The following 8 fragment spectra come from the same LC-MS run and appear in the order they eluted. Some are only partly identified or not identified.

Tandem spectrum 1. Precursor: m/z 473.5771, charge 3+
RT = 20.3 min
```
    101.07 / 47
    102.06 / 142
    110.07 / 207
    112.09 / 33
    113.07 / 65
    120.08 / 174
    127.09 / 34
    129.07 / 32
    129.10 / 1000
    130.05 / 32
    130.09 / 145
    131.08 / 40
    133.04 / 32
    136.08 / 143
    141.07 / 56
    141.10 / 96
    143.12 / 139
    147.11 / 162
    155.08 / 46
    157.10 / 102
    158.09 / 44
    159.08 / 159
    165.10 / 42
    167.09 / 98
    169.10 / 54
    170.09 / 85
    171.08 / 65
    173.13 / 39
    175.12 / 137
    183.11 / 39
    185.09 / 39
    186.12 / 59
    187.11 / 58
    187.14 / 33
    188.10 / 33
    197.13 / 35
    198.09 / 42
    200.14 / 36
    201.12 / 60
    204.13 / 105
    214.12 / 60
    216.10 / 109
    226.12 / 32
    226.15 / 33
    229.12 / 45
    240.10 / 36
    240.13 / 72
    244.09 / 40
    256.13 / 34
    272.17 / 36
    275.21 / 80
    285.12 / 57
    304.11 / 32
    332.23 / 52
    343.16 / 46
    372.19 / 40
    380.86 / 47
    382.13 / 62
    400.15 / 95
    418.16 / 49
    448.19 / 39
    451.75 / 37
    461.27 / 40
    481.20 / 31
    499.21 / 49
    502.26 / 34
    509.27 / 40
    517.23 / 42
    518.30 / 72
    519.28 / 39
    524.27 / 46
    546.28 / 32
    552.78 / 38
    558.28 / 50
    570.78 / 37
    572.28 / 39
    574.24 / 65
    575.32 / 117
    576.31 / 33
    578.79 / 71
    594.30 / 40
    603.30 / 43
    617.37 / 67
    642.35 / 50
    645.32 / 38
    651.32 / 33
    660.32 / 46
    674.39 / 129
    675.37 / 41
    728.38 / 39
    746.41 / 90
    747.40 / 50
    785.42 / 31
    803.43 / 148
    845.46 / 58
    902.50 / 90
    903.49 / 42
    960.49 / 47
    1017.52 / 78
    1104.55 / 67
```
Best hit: VGGTSDVEVNE[+57.0215]KK
Confidence in the match: 50%
Close rivals: VGGTSDVEVNEK[+57.0215]K (confidence 25%); something unlisted (confidence 25%)
Interpreted peaks under the best match:
129.10 a2
147.11 y1
803.43 y6
130.09 y1-NH3
102.06 Imm-E
674.39 y5
575.32 y4
216.10 int. GGT
157.10 b2
902.50 y7
275.21 y2
1017.52 y8
1104.55 y9
214.12 b3
186.12 a3
558.28 y4-NH3
499.21 b6-H2O
343.16 int. EVN
660.32 y12++
603.30 y10++
198.09 int. GGT-H2O
517.23 b6
594.30 y10-H2O++
509.27 y8++
461.27 y3
552.78 y9++
451.75 y7++
651.32 y12-H2O++
304.11 int. TSD
785.42 y6-H2O

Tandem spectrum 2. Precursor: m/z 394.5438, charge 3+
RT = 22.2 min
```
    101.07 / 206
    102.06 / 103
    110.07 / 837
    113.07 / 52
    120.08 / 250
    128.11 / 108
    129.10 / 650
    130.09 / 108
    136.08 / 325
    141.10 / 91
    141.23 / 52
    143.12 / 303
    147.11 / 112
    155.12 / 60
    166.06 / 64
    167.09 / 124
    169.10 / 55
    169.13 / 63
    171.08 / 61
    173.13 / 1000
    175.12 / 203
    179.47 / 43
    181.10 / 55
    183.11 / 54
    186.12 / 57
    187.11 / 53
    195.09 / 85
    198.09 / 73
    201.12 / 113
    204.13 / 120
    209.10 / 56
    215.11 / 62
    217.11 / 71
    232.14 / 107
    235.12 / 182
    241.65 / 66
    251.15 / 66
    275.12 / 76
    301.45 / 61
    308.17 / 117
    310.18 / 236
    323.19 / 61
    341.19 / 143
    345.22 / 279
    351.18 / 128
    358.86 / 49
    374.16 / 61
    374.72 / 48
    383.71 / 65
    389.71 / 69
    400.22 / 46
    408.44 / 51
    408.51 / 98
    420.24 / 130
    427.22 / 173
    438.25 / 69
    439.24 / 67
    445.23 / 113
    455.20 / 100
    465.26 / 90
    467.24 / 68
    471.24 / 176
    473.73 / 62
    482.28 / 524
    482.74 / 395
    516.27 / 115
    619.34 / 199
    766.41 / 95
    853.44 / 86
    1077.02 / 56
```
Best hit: TVQSFHH[+57.0215]LR
Confidence in the match: 30%
Close rivals: something unlisted (confidence 70%)
Interpreted peaks:
173.13 a2
110.07 Imm-H
482.28 y3
482.74 y7-NH3++
120.08 Imm-F
310.18 y4++
101.07 Imm-Q
175.12 y1
619.34 y4
427.22 y6++
308.17 int. H[+57.0215]L
201.12 b2
766.41 y5
465.26 y3-NH3
853.44 y6
241.65 y3++
383.71 y5++
183.11 b2-H2O

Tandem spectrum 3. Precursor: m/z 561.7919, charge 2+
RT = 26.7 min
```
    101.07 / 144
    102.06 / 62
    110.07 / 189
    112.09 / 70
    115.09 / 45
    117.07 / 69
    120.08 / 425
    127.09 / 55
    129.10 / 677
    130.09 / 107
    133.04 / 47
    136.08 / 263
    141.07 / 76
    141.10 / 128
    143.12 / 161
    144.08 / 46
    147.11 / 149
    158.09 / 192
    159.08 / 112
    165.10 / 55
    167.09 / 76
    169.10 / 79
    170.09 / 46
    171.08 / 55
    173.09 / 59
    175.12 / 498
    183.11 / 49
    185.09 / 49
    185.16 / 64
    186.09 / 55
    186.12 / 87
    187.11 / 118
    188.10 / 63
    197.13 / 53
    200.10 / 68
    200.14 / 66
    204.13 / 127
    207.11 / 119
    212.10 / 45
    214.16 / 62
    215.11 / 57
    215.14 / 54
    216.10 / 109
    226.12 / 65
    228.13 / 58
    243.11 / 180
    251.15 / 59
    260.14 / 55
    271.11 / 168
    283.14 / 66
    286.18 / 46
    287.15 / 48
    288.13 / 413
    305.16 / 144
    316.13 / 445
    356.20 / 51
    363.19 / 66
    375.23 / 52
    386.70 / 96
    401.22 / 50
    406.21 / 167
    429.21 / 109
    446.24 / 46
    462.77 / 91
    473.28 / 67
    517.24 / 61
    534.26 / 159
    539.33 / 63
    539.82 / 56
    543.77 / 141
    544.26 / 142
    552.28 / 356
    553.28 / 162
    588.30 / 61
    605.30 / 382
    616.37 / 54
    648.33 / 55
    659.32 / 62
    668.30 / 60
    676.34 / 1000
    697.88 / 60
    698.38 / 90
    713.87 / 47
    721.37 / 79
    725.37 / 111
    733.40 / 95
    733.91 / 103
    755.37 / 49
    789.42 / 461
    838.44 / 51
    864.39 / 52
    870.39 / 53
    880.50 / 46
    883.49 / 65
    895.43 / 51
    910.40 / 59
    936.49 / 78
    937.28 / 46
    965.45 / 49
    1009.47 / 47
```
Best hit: no reliable match

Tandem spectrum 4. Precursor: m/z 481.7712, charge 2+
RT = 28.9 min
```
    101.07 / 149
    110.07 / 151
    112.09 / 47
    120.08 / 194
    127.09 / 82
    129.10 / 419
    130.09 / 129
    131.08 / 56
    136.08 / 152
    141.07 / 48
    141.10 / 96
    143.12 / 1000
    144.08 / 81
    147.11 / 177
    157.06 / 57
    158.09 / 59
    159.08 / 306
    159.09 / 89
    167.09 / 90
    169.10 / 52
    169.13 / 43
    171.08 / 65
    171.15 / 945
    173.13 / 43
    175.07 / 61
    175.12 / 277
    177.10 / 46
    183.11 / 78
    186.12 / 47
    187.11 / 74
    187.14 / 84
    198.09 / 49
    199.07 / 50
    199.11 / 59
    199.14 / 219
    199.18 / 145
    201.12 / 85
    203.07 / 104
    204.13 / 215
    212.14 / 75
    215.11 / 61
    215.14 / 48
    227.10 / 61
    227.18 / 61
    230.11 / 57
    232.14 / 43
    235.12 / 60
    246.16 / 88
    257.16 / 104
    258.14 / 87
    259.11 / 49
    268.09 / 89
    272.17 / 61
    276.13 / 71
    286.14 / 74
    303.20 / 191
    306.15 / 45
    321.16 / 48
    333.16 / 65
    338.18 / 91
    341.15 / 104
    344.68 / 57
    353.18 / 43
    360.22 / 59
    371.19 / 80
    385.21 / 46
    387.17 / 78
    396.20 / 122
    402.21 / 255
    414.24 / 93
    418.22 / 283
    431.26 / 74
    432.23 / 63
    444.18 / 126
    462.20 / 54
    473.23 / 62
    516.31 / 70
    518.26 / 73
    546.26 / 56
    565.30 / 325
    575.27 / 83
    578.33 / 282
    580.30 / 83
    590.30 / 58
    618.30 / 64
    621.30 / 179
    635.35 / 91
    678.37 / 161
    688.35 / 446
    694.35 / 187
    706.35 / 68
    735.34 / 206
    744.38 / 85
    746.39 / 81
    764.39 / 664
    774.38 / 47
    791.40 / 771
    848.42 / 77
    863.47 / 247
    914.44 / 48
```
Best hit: VVE[+57.0215]FQGVK
Confidence in the match: 85%
Close rivals: something unlisted (confidence 15%)
Theoretical neutral mass: 961.5233 Da
Mass error: +4.7 ppm
Order taken from the database: G6-V7
Interpreted peaks:
171.15 a2
764.39 y6
129.10 y1-H2O
578.33 y5
863.47 y7
199.14 b2
120.08 Imm-F
303.20 y3
147.11 y1
101.07 Imm-Q
130.09 y1-NH3
414.24 y4-NH3
746.39 y6-H2O
431.26 y4
333.16 int. FQG
432.23 y7++
462.20 int. E[+57.0215]FQ
385.21 b3

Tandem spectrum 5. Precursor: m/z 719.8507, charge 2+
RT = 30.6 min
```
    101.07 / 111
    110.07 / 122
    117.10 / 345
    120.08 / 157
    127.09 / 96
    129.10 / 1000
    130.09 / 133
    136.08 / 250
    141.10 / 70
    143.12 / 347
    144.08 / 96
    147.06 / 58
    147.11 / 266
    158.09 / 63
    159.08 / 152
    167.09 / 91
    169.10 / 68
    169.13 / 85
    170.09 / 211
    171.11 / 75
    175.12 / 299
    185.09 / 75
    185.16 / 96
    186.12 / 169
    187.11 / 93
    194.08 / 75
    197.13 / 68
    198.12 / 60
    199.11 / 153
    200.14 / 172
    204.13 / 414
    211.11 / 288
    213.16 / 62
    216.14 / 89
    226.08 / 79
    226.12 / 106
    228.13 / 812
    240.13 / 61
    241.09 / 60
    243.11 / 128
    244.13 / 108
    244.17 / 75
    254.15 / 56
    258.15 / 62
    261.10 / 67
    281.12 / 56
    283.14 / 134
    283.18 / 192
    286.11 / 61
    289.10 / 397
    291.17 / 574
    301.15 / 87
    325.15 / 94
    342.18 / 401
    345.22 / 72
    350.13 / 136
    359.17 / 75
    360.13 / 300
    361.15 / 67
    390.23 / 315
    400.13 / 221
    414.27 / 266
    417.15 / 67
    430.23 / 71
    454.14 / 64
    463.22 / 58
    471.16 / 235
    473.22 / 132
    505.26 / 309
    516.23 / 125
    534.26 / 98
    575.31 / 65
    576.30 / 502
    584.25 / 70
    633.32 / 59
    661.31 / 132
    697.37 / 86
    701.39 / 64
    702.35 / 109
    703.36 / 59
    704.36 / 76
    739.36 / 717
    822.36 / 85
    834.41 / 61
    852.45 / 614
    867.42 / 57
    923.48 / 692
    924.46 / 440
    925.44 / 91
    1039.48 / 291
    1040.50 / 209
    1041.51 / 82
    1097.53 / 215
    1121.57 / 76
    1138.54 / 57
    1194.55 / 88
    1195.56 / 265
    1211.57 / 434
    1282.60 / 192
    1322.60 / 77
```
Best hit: no peptide assigned

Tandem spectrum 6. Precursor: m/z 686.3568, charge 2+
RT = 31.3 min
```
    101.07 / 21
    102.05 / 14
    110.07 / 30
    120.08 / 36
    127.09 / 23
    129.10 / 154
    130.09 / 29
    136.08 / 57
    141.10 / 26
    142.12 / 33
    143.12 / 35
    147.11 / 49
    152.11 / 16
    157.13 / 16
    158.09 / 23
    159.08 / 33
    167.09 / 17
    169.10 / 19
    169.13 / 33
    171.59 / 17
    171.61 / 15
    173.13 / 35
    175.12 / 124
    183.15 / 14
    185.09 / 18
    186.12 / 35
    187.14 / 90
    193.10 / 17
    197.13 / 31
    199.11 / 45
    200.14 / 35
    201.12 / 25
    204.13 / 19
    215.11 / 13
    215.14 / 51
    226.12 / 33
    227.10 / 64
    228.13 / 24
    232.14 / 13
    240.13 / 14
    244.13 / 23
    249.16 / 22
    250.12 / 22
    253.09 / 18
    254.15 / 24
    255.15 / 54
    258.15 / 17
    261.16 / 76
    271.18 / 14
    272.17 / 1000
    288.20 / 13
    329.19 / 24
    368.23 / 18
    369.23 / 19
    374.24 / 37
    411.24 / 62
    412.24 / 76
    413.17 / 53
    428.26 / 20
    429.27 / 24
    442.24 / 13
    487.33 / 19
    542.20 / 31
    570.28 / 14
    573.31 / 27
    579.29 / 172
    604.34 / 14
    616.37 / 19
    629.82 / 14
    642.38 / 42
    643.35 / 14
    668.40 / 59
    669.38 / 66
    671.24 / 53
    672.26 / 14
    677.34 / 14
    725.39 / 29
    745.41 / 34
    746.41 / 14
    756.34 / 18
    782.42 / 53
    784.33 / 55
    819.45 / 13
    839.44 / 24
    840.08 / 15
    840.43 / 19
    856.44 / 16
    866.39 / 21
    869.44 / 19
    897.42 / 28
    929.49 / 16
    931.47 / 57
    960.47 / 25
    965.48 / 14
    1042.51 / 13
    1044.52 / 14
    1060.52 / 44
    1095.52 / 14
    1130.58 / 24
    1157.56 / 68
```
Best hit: LTPEE[+57.0215]EEILNK
Confidence in the match: 60%
Close rivals: LTPE[+57.0215]EEEILNK (confidence 10%); LTPEEE[+57.0215]EILNK (confidence 5%); something unlisted (confidence 25%)
Interpreted peaks under the best match:
579.29 y9++
129.10 y1-H2O
187.14 a2
261.16 y2
1157.56 y9
931.47 y7
413.17 int. PEE[+57.0215]
215.14 b2
147.11 y1
1060.52 y8
374.24 y3
745.41 y6
197.13 b2-H2O
130.09 y1-NH3
244.13 y2-NH3
616.37 y5
487.33 y4
756.34 b6
629.82 y10++
102.05 Imm-E
570.28 y9-H2O++
1042.51 y8-H2O

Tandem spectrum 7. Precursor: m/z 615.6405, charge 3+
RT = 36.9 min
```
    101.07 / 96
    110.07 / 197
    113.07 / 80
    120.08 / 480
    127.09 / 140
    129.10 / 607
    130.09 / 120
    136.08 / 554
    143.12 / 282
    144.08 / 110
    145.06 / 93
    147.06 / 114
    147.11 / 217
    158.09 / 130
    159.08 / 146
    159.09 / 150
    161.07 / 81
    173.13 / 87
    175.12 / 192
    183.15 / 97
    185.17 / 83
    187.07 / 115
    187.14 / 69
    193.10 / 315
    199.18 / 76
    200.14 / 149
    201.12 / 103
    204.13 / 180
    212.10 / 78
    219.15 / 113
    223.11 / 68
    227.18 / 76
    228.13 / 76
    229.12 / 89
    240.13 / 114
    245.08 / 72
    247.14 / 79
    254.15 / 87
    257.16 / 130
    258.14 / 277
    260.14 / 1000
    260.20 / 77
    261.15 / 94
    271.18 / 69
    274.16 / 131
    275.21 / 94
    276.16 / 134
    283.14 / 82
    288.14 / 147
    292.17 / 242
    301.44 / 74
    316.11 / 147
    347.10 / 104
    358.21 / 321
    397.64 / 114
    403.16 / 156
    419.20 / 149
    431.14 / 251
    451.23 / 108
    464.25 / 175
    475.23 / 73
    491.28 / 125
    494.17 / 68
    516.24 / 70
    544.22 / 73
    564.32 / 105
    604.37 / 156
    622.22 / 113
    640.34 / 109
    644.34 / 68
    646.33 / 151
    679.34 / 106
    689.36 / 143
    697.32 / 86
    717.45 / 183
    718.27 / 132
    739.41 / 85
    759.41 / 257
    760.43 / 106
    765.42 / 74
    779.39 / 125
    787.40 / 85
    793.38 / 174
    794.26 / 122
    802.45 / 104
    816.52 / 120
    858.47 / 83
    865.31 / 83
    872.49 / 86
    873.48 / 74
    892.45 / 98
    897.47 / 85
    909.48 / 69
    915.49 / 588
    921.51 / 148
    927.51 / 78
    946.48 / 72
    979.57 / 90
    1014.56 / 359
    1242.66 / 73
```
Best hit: [+43.0058]-MLDAEDIVGTLRPDEK
Confidence in the match: 85%
Close rivals: something unlisted (confidence 15%)
Theoretical neutral mass: 1843.8986 Da
Mass error: +0.6 ppm
Order taken from the database: M1-L2, A4-E5, T10-L11, P13-D14
Interpreted peaks:
260.14 a2
129.10 y1-H2O
915.49 y8
1014.56 y9
258.14 y2-H2O
431.14 int. DAED
147.11 y1
403.16 b3
316.11 int. DAE
288.14 b2
276.16 y2
718.27 b6
779.39 y14++
130.09 y1-NH3
147.06 a1
679.34 b12++
564.32 y10++
739.41 y6-H2O
897.47 y8-H2O
858.47 y7
1242.66 y11
644.34 y5

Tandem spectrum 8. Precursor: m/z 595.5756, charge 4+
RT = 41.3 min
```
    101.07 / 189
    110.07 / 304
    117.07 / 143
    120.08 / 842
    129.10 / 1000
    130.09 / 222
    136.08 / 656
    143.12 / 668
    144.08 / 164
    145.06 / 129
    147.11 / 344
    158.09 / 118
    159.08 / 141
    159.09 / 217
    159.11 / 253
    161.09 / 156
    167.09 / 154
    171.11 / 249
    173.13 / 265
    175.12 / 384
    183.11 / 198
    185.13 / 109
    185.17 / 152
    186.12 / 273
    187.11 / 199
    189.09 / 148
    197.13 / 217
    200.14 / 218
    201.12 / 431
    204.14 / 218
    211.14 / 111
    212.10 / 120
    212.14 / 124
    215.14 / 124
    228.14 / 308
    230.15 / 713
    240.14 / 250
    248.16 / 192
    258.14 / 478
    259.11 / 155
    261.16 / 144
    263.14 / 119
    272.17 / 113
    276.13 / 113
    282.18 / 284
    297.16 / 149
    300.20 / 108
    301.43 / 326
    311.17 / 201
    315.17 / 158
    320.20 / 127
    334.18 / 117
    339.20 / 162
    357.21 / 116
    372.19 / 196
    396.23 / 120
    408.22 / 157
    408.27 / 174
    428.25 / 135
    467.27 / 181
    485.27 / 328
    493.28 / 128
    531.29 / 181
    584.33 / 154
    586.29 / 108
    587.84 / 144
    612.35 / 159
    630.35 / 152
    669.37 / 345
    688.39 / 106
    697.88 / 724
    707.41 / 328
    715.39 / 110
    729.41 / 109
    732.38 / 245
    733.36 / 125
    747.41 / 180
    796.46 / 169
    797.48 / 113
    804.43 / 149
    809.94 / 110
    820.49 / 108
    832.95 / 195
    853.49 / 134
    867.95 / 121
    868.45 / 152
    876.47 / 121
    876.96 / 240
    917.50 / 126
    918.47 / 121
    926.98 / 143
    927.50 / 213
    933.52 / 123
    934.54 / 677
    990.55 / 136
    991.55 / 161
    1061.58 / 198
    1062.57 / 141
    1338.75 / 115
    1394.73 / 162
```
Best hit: no confident match

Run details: The specimen is from Equus caballus. Embryo samples concentrated on 10K Amicon filters, short SDS-PAGE, in-gel reduction, alkylation, LysC and trypsin digestion; nano-LC on a 50 cm C18 EasySpray column coupled to a Q Exactive HF-X, data-dependent acquisition, MaxQuant analysis. Sample conditions: material: embryo (conceptus). Protease used: trypsin. These are HCD spectra.